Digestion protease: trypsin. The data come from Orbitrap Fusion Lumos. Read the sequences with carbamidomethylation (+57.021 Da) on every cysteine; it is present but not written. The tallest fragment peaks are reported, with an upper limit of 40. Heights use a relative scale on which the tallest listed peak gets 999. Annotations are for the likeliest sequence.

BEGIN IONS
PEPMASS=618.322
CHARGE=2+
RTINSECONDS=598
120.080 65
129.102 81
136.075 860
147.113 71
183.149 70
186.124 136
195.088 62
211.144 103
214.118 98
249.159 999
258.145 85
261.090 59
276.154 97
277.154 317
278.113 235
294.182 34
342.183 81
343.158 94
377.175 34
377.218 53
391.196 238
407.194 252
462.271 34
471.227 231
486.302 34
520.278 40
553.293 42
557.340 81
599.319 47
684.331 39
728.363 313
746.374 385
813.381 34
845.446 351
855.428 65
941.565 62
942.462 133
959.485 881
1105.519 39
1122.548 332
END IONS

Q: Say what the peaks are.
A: y1 +K 147.11; y2 +E 276.15; y3 +M 407.19; y4 +L 520.28; y6 +EP 746.37; y7 +V 845.45; y8 +N 959.49; y9 +Y 1122.55; b2 +IY 277.15; b3 +N 391.20; y1-H2O 129.10; y2-H2O 258.15; y5-H2O 599.32; y6-H2O 728.36; y9-NH3 1105.52; a2 249.16; internal PL-CO 183.15; internal NV-CO 186.12; internal PL 211.14; internal NV 214.12; internal ME 261.09; internal YN 278.11; internal PLM 342.18; internal NVE 343.16; internal EPLM 471.23; imm. Y 136.08

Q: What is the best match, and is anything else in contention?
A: IYNVEPLMEK - 99%

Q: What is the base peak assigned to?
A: The peak at m/z 249.159 comes from a2, that is, the first 2 residues (IY), charge 1+, minus CO.